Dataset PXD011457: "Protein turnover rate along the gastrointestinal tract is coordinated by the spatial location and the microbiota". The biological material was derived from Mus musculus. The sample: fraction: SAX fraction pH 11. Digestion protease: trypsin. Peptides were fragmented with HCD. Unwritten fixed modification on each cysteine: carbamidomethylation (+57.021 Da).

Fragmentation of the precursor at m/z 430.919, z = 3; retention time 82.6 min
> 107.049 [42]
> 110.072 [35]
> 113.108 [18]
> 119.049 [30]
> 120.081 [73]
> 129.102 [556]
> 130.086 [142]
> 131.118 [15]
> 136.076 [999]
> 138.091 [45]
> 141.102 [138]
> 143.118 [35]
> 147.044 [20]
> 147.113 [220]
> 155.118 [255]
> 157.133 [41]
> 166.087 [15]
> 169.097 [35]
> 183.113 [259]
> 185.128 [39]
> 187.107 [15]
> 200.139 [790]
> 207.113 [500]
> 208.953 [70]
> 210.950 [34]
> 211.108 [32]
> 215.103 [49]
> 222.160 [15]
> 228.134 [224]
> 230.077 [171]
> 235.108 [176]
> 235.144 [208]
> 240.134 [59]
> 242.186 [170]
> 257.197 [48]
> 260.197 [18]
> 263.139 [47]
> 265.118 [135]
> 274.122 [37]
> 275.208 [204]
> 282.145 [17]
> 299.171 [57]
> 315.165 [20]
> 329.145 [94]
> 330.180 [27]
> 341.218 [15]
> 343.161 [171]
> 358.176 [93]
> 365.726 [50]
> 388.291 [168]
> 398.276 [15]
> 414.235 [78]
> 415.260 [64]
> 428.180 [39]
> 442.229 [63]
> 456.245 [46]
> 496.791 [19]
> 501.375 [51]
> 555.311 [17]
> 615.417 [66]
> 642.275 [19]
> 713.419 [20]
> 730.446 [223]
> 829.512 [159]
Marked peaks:
ion	m/z
y1	147.113
y2	275.208
y3	388.291
y4	501.375
y5	615.417
y6	730.446
y6²⁺	365.726
y7	829.512
y7²⁺	415.260
y8²⁺	496.791
b2	228.134
b3	299.171
y1-H2O	129.102
y1-NH3	130.086
y2-H2O	257.197
y6-NH3	713.419
b2-NH3	211.108
b3-NH3	282.145
a2	200.139
internal-LA-CO	157.133
internal-LA	185.128
internal-VD-CO	187.107
internal-AY-CO	207.113
internal-VD	215.103
internal-DN	230.077
internal-AY	235.108
internal-YV-CO	235.144
internal-LK	242.186
internal-YV	263.139
internal-VDN	329.145
internal-NIL	341.218
internal-DNI	343.161
internal-VDNI	442.229
internal-DNIL	456.245
Y immonium	136.076
Putative peptide: NLAYVDNILKK
Probability correct: 99%
Not ruled out: none
Elemental formula: C59H99N15O17
Calculated mass: 1289.7343 Da
Matched intensity: 78%
From protein: Serine/threonine-protein kinase N2 (Pkn2, Q8BWW9)
Location: 78-88
Organism: Mus musculus
Stretches of unproven order: N1-L2